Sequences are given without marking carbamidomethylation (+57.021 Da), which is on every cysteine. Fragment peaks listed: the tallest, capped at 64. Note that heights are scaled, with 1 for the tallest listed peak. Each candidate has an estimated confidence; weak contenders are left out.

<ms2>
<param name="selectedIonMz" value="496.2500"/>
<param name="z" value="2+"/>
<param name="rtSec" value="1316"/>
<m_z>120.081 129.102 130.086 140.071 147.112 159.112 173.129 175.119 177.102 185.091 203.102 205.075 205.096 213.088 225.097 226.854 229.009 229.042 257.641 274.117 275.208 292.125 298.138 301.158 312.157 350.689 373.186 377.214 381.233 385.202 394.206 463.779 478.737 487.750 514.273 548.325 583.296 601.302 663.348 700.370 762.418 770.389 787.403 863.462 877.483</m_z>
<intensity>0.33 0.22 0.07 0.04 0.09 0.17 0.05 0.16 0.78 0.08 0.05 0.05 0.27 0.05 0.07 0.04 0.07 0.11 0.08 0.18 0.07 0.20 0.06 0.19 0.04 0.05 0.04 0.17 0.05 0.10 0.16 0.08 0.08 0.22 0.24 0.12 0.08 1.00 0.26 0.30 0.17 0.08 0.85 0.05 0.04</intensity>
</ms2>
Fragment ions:
- 175.119: y1 +R
- 377.214: y3 +TT
- 514.273: y4 +H
- 257.641: y4++
- 601.302: y5 +S
- 301.158: y5++
- 700.370: y6 +V
- 350.689: y6++
- 787.403: y7 +S
- 394.206: y7++
- 205.096: b2 +GF
- 292.125: b3 +S
- 583.296: y5-H2O
- 385.202: y7-H2O++
- 274.117: b3-H2O
- 373.186: b4-H2O
- 177.102: a2
- 185.091: internal TT-H2O
- 203.102: internal TT
- 225.097: internal SH
- 120.081: imm. F
Assignment: GFSVSHTTR
Chance of being right: 99%
Modifications: none; Mass error: -2.9 ppm; Bonds covered: 6 of 8; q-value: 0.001; Species: Homo sapiens; Neutral mass: 990.485 Da; Specificity: one end was not made by the enzyme; Residues whose order the peaks leave open: G1-F2

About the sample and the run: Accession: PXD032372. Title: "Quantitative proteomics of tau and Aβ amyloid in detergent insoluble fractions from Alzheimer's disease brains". The sample was sourced from Homo sapiens. Recorded for this sample: material: frontal cortex; clinical group: Alzheimer's disease. For digestion, trypsin was used. These are HCD spectra acquired on Orbitrap Eclipse.